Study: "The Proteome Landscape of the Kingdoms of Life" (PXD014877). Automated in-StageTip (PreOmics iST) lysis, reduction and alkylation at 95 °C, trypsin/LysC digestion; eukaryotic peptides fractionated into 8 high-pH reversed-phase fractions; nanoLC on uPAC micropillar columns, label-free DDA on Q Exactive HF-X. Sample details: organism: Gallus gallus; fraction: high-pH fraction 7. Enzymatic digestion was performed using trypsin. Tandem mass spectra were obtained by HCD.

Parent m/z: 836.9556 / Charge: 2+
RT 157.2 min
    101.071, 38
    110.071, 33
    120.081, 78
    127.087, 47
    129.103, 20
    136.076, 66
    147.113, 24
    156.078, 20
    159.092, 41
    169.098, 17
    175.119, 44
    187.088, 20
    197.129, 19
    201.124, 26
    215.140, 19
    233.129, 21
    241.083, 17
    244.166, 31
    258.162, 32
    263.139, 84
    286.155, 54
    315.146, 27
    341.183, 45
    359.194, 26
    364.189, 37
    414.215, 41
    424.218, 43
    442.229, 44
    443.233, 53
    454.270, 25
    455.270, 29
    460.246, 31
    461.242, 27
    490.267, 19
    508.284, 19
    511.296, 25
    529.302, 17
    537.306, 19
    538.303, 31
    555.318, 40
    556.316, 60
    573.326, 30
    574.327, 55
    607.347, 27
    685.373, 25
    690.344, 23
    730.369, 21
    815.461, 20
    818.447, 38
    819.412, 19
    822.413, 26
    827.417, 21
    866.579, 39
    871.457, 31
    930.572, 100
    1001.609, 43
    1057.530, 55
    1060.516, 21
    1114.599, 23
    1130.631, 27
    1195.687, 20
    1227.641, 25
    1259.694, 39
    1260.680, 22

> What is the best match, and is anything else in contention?
  VWQEEAPIIVM(+15.99)ITK - 0.99

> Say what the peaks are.
immonium Q (101.071) | y(1)-H2O (129.103) | y(1) (147.113) | immonium W (159.092) | a(2) (258.162) | b(2) (286.155) | b(3) (414.215) | int VM(+15.99)IT (461.242) | y(4)-H2O (490.267) | y(4) (508.284) | y(5) (607.347) | y(12)-H2O(2+) (685.373) | y(8)-CH4SO (866.579) | y(8) (930.572) | y(9) (1001.609) | y(11) (1259.694)

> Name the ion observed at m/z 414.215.
The ion at m/z 414.215 is b(3), corresponding to the first 3 residues (VWQ), charge 1+.

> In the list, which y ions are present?
y1, y4, y5, y8, y9 and y11.